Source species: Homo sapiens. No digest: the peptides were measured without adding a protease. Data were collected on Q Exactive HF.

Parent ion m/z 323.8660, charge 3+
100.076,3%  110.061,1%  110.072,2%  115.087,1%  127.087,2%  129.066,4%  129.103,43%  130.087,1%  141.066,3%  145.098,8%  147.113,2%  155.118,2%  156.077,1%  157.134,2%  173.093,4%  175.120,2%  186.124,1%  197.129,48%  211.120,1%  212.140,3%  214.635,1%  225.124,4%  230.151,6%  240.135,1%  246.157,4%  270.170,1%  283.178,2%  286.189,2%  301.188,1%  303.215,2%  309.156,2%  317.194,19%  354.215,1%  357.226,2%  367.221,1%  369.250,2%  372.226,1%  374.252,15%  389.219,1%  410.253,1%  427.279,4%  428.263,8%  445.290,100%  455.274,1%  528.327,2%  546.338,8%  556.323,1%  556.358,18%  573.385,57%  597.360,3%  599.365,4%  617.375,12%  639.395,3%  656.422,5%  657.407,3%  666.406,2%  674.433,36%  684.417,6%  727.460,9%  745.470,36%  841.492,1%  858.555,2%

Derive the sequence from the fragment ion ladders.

From precursor m/z 323.8660 and charge 3+, the neutral mass comes to 968.576 Da.

Reading the y ions from the C-terminus, with water plus a proton (19.018) as the start:
y1 147.113: +128.095 = K
y2 303.215: +156.102 = R
y3 374.252: +71.037 = A
y4 445.290: +71.038 = A
y5 573.385: +128.095 = K
y6 674.433: +101.048 = T
y7 745.470: +71.037 = A
y8 858.555: +113.085 = L/I
From the final y ion to the whole peptide (MH+): 111.03 = an open gap

Reading, N- to C-terminus: [111.03 Da]LATKAARK (unresolved stretches are given as masses). I and L are not distinguished.

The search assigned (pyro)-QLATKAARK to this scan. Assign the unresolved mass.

(pyro)-Q weighs 111.032, for the gap of 111.03.
Its calculated mass is 968.577 Da, and the precursor gives 968.576.

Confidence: firm, 99%
Identified fragments: 147.113: y(1)+ | 303.215: y(2)+ | 374.252: y(3)+ | 445.290: y(4)+ | 573.385: y(5)+ | 674.433: y(6)+ | 745.470: y(7)+ | 858.555: y(8)+ | 225.124: b(2)+ | 129.103: y(1)-H2O+ | 130.087: y(1)-NH3+ | 286.189: y(2)-NH3+ | 357.226: y(3)-NH3+ | 427.279: y(4)-H2O+ | 428.263: y(4)-NH3+ | 214.635: y(4)-NH3++ | 556.358: y(5)-NH3+ | 656.422: y(6)-H2O+ | 657.407: y(6)-NH3+ | 727.460: y(7)-H2O+ | 197.129: a(2)+ | 145.098: internal-AT-CO | 173.093: internal-AT | 212.140: internal-TK-H2O | 230.151: internal-TK | 283.178: internal-ATK-H2O | 301.188: internal-ATK | 372.226: internal-ATKA